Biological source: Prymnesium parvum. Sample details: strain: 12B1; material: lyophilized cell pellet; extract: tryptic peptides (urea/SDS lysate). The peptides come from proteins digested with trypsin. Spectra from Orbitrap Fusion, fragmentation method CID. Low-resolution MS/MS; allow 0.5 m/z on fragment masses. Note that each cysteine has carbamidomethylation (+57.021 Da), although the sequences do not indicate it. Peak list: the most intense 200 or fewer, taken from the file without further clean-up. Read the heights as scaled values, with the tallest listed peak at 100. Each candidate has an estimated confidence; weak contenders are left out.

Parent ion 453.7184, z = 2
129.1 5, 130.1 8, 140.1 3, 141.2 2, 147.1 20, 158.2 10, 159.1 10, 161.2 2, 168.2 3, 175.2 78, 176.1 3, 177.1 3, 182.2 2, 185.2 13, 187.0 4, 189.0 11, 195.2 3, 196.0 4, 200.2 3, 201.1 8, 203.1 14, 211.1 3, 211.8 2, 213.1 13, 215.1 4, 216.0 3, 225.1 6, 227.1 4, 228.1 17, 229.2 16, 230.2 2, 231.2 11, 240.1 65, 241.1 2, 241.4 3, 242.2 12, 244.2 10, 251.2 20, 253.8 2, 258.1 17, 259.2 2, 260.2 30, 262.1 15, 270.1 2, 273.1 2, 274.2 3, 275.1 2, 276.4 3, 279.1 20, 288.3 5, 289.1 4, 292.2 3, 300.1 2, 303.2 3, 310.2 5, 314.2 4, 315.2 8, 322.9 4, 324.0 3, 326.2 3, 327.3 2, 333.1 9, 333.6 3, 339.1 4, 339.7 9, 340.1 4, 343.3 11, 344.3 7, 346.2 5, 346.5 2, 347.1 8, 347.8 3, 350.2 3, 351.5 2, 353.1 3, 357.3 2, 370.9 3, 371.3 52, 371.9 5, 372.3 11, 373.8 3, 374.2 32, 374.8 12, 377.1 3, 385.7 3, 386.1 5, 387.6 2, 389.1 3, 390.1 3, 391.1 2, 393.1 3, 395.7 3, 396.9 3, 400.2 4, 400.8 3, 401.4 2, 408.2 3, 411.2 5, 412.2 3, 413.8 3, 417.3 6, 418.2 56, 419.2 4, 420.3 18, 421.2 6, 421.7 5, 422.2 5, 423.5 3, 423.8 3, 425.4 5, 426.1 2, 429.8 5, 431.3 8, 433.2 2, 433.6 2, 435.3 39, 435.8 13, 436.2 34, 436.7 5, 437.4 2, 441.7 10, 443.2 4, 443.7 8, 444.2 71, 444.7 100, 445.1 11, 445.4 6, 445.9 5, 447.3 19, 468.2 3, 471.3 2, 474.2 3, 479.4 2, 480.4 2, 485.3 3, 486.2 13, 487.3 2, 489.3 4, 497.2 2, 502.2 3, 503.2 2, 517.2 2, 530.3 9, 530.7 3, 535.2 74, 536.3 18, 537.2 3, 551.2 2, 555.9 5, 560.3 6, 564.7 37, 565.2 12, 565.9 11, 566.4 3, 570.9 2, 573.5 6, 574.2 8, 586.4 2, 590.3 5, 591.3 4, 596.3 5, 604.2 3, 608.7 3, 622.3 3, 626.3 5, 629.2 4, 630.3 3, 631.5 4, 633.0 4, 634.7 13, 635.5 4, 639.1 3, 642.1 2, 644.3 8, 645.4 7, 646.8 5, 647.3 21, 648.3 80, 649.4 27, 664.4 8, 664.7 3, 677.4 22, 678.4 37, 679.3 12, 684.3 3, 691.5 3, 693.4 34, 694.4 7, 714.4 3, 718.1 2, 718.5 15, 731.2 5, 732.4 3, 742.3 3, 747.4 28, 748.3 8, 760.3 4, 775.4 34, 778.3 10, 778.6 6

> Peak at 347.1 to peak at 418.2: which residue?
The separation is 71.1, consistent with alanine (A) at residue mass 71.0.

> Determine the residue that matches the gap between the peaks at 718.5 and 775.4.
The step is 56.9; glycine (G) has residue mass 57.0 and matches it.

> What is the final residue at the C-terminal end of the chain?
Lysine, symbol K.

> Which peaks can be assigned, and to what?
147.1 is y1 +K | 260.2 is y2 +I | 489.3 is y4 +ND | 560.3 is y5 +A | 647.3 is y6 +S | 718.5 is y7 +A | 775.4 is y8 +G | 189.0 is b2 +MG | 347.1 is b4 +AS | 418.2 is b5 +A | 760.3 is b8 +NDI | 130.1 is y1-NH3 | 242.2 is b3-H2O or y2-H2O | 444.7 is p-H2O^2 | 419.2 is b5 isotope

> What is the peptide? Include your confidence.
MGASANDIK
Confidence: 0.99
Not ruled out: none

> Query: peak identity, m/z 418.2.
m/z 418.2, ion b5, the first 5 residues (MGASA), charge 1+.

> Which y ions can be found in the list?
y1, y2, y4, y5, y6, y7 and y8.

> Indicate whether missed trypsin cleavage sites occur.
None.

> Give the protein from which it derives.
RRM domain-containing protein (AB1Y20_021630, A0AB34JIT6), residues 155 to 163.